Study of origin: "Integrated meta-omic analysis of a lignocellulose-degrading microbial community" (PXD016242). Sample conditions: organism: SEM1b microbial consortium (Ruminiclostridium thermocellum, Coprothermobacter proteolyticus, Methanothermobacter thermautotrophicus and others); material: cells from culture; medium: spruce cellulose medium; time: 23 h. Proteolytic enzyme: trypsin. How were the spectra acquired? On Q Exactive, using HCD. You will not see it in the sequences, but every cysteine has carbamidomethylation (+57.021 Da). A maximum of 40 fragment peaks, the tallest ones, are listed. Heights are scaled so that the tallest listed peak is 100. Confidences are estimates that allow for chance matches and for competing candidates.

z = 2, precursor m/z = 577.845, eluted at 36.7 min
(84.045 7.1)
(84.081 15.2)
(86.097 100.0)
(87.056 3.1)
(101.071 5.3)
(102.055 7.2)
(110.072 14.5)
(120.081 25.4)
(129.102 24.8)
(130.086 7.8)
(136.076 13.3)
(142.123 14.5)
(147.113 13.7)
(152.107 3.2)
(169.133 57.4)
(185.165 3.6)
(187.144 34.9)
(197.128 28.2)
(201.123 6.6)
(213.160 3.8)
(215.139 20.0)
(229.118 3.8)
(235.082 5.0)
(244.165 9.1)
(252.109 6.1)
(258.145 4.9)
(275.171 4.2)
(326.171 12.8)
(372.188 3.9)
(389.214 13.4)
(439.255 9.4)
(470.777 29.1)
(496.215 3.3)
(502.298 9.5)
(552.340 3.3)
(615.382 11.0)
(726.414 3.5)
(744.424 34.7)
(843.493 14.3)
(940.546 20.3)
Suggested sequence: ITPVELLNQK [confident]
Mods: none | Monoisotopic mass: 1153.6707 Da | Backbone bonds with an ion: 8 of 9 | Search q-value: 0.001 | From protein: Glycosyltransferase 36 (Cthe_2989, A3DJQ6) | Protein positions: 12-21 | Taxon: Acetivibrio thermocellus
Matched peaks:
mz,ion
86.10,immonium L/I
187.14,a2+
744.42,y6+
470.78,y8++
197.13,b2-H2O+
129.10,y1-H2O+
940.55,y8+
215.14,b2+
84.08,immonium K-NH3
843.49,y7+
147.11,y1+
389.21,y3+
326.17,internal PVE
615.38,y5+
502.30,y4+
439.26,internal PVEL
130.09,y1-NH3+
102.06,immonium E
84.05,immonium E-H2O
201.12,internal VE-CO
101.07,immonium Q
258.15,y2-NH3+
275.17,y2+
372.19,y3-NH3+
229.12,internal VE
726.41,y6-H2O+
552.34,internal PVELL
87.06,immonium N